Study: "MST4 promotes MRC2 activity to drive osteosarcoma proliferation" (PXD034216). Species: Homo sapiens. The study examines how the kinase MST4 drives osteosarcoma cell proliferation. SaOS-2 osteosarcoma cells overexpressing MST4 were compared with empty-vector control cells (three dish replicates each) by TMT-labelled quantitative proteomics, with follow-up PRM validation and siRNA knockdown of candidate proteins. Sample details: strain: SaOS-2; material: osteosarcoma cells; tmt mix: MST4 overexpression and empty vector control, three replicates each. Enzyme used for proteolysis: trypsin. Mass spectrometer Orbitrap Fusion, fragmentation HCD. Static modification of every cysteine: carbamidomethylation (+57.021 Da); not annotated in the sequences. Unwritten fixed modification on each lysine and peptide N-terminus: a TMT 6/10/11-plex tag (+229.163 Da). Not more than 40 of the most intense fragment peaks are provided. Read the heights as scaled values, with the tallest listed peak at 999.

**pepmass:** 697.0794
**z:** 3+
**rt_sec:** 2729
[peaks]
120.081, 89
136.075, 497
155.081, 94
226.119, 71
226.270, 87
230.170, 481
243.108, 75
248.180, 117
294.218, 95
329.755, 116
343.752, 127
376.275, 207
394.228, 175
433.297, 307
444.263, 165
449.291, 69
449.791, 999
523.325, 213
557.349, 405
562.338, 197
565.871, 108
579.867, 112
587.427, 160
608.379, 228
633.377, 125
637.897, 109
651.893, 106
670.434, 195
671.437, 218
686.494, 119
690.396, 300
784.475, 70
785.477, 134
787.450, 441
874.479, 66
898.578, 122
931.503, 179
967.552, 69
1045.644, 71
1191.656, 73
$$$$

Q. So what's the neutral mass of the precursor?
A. Mass (neutral) 2088.216 Da, computed as (m/z − 1.00728) × 3.

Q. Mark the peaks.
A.
m/z 376.275: y1+
m/z 433.297: y2+
m/z 562.338: y3+
m/z 633.377: y4+
m/z 690.396: y5+
m/z 787.450: y6+
m/z 394.228: y6++
m/z 874.479: y7+
m/z 931.503: y8+
m/z 1191.656: y10+
m/z 587.427: b1+
m/z 294.218: b1++
m/z 686.494: b2+
m/z 343.752: b2++
m/z 898.578: b4+
m/z 449.791: b4++
m/z 1045.644: b5+
m/z 523.325: b5++
m/z 579.867: b6++
m/z 608.379: b7++
m/z 651.893: b8++
m/z 155.081: internal PG
m/z 226.119: internal PGA
m/z 120.081: imm(F)
m/z 230.170: cleaved tag

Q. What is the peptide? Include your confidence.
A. KVPDFLGSPGAEGK
Certainty: near certain, 99%